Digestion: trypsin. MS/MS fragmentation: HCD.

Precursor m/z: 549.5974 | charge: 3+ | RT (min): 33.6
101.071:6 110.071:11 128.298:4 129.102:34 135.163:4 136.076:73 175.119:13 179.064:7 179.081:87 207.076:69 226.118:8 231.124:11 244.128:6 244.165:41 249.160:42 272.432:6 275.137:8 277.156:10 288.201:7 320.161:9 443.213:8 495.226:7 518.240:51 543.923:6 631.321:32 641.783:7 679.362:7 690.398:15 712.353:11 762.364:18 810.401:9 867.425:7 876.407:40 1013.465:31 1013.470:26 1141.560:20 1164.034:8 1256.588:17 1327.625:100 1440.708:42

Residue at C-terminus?
Lysine, written K.

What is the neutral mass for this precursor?
1645.770 Da, found by subtracting 1.00728 from the m/z and multiplying the difference by 3.

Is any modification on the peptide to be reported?
Yes. To be listed: carbamylation on the N-terminus and carbamidomethylation on C12.

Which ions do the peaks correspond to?
1327.625 y12
179.081 a1
136.076 immonium Y
207.076 b1
518.240 y5
1440.708 y13
244.165 y2
876.407 y8
129.102 y1-H2O
631.321 y6
1013.465 y9
1141.560 y10
762.364 y7
1256.588 y11
110.071 immonium H
320.161 b2
443.213 b7++
543.923 precursor-NH3+++
244.128 internal DK

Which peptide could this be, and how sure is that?
(carb)-YIADKHNMLGGC(cam)PK 0.85; or another sequence or form 0.15

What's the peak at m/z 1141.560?
What appears at m/z 1141.560 is y10, namely the last 10 residues (KHNMLGGCPK), charge 1+.

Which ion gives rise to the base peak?
The peak at m/z 1327.625 comes from y12, that is, the last 12 residues (ADKHNMLGGCPK), charge 1+.